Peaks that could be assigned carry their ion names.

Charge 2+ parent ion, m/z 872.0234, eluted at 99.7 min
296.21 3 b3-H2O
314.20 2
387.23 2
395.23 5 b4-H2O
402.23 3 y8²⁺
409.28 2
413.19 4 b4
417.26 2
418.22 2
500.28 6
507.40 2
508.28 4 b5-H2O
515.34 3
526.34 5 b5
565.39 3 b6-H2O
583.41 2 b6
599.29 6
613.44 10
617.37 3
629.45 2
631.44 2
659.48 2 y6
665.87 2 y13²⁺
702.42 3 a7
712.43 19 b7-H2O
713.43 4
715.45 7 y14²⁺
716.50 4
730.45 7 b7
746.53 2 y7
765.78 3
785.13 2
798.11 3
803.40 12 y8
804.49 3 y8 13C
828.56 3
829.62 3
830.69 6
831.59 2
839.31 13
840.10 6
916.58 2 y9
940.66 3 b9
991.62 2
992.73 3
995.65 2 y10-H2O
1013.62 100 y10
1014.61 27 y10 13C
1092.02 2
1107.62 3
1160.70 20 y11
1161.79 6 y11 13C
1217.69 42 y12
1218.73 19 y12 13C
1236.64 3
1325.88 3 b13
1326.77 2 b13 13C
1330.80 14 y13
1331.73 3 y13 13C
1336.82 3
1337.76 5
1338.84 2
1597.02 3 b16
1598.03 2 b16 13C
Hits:
1. IVTVIGFPLGSQISAIK [0.99]
Calculated mass: 1742.0342 Da; Matched intensity: 74%; Cleavages seen: 11 of 16; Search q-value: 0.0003; Protein's organism: Mesomycoplasma hyopneumoniae; Order taken from the database: I1-T3, Q12-I13, S14-I16

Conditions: The study's record names Mesomycoplasma hyopneumoniae 232 and Mycoplasma feriruminatoris. Sample conditions: strain: 232; material: cells; medium: Hayflick medium without glucose with 0.5% sodium pyruvate; time: 48 h growth. The peptides come from proteins digested with trypsin. The spectra come from LTQ Orbitrap Velos, and fragmentation was by CID. Fragment masses are of low resolution, good to about 0.5 m/z.